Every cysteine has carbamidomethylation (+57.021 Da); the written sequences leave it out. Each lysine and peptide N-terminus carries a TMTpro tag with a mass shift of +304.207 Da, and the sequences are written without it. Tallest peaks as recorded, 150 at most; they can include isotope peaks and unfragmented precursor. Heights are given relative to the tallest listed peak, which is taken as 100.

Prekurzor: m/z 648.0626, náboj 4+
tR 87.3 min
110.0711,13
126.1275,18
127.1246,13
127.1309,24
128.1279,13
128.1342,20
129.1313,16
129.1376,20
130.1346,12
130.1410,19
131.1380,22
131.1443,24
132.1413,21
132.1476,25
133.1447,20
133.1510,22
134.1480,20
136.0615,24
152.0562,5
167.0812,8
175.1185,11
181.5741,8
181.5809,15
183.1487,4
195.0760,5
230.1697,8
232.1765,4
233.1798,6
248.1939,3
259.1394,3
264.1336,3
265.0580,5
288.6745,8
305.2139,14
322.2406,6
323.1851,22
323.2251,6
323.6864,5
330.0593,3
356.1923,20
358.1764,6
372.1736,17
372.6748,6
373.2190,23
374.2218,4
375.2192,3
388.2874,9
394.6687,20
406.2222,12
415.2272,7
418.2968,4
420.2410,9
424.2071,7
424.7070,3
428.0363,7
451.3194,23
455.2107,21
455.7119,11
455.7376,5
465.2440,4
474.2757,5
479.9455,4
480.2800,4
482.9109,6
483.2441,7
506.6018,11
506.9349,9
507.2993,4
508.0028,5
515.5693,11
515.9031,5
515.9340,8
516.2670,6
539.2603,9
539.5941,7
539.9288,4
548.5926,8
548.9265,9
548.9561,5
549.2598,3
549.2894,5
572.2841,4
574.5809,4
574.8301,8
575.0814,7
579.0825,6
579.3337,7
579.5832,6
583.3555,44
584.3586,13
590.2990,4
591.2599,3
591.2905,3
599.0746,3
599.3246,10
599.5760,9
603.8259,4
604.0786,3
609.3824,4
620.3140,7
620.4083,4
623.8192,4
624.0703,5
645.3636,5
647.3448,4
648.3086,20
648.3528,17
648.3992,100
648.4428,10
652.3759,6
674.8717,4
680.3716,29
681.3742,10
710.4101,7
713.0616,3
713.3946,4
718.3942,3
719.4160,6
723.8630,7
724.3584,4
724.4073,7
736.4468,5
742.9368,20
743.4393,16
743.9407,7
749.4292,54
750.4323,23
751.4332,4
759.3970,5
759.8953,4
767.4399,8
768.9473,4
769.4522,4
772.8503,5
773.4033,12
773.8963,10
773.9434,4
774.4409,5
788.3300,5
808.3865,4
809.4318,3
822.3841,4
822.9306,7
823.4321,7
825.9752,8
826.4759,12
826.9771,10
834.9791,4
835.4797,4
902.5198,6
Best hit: DRS[Phospho]PS[Phospho]PLRGNVVPS[Phospho]PLPTR
ID confidence: 99%
Other contenders: none
Modifications: phosphorylation on S3, phosphorylation on S5 and phosphorylation on S14; Elemental formula: C96[13C]7H177N30[15N]2O39P3; Theoretical neutral mass: 2588.2239 Da; Bonds covered: 9 of 18; Taxon: Mus musculus; Neutral mass: 2588.221 Da; Order not shown by the fragments: P4-N10, P13-S14, P15-L16, P17-T18
Fragment ions:
175.1185,y1
373.2190,y3
583.3555,y5
424.2071,y7^2
420.2410,b1
288.6745,b2^2
372.1736,b3^2
772.8503,b10^2
515.5693,b10^3
822.3841,b11^2
548.5926,b11^3
259.1394,y2-NH3
356.1923,y3-NH3
652.3759,y6-H3PO4
749.4292,y7-H3PO4
375.2192,y7-H3PO4^2
742.9368,y14-H3PO4^2
645.3636,b3-H3PO4
323.1851,b3-H3PO4^2
455.2107,b5-H3PO4^2
723.8630,b10-H3PO4^2
773.4033,b11-H3PO4^2
822.9306,b12-H3PO4^2
305.2139,intact tag
126.1275,tag reporter
127.1246,tag reporter
127.1309,tag reporter
128.1279,tag reporter
128.1342,tag reporter
129.1313,tag reporter
129.1376,tag reporter
130.1346,tag reporter
130.1410,tag reporter
131.1380,tag reporter
131.1443,tag reporter
132.1413,tag reporter
132.1476,tag reporter
133.1447,tag reporter
133.1510,tag reporter
134.1480,tag reporter
323.6864,b3-H3PO4^2+i
372.6748,b3^2+i
374.2218,y3+i
424.7070,y7^2+i
455.7119,b5-H3PO4^2+i
515.9031,b10^3+i
548.9265,b11^3+i
549.2598,b11^3+2i
584.3586,y5+i
724.3584,b10-H3PO4^2+i
743.4393,y14-H3PO4^2+i
743.9407,y14-H3PO4^2+2i
750.4323,y7-H3PO4+i
751.4332,y7-H3PO4+2i
823.4321,b12-H3PO4^2+i

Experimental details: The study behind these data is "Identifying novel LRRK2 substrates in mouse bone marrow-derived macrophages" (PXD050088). The sample was obtained from Mus musculus. Recorded for this sample: material: bone marrow-derived macrophages. The protease here was trypsin. Peptides were fragmented with HCD and the spectra were recorded on Orbitrap Eclipse.